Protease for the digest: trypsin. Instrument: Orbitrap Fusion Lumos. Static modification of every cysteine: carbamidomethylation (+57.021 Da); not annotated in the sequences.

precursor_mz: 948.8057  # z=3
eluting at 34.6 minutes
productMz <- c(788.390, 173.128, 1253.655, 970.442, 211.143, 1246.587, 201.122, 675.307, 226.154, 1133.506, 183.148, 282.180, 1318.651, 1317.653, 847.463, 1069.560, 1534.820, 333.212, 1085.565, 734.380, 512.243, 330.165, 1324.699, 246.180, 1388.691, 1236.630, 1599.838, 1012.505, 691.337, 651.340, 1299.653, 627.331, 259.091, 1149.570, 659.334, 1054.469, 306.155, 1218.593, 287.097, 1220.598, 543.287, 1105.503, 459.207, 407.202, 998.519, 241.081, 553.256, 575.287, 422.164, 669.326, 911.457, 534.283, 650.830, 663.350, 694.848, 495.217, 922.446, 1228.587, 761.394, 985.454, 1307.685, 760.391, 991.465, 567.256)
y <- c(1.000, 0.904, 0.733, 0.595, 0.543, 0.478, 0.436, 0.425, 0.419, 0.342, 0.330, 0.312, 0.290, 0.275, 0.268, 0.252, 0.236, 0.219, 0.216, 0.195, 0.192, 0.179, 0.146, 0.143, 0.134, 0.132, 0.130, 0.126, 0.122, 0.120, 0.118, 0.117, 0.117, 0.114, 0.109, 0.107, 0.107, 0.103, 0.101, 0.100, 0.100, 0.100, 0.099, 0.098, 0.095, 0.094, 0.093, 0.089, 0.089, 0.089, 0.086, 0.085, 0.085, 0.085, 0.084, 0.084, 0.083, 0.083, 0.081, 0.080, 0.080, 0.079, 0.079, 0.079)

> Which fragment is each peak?
173.13 = a(2), 183.15 = int. LP-CO, 201.12 = b(2), 211.14 = int. LP, 226.15 = int. PK, 241.08 = int. EE-H2O, 246.18 = y(2), 259.09 = int. EE, 282.18 = int. PLA, 287.10 = int. GND, 306.16 = int. PAH, 330.17 = b(3), 333.21 = y(3), 407.20 = int. PAHT, 459.21 = b(4), 512.24 = int. PKGND, 543.29 = y(10)-CH4SO 2+, 567.26 = b(10) 2+, 575.29 = y(10) 2+, 627.33 = y(12)-CH4SO 2+, 651.34 = y(6), 659.33 = y(12) 2+, 675.31 = int. PKGNDY, 694.85 = y(13) 2+, 734.38 = y(7)-CH4SO, 847.46 = y(16)-H2O 2+, 911.46 = y(8), 970.44 = b(9), 1012.51 = y(9), 1085.57 = y(10)-CH4SO, 1105.50 = a(10), 1133.51 = b(10), 1149.57 = y(10), 1218.59 = a(11), 1220.60 = y(11), 1228.59 = b(11)-H2O, 1246.59 = b(11), 1253.66 = y(12)-CH4SO, 1299.65 = y(12)-H2O, 1317.65 = y(12), 1318.65 = y(12) isotope, 1324.70 = y(13)-CH4SO, 1388.69 = y(13), 1534.82 = y(15)-CH4SO

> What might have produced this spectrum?
SIEEPKGNDYLPLAPAHTLM[Oxidation]NGFSVK - 0.99

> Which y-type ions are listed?
y2, y3, y6, y8, y9, y10, y11, y12 and y13.

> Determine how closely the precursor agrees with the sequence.
From the calculated m/z, 948.8127, an error of -7.4 ppm follows.

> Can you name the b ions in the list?
b2, b3, b4, b9, b10 and b11.

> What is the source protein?
TonB-dependent receptor (Fjoh_3901, A5FD15), residues 612 to 637.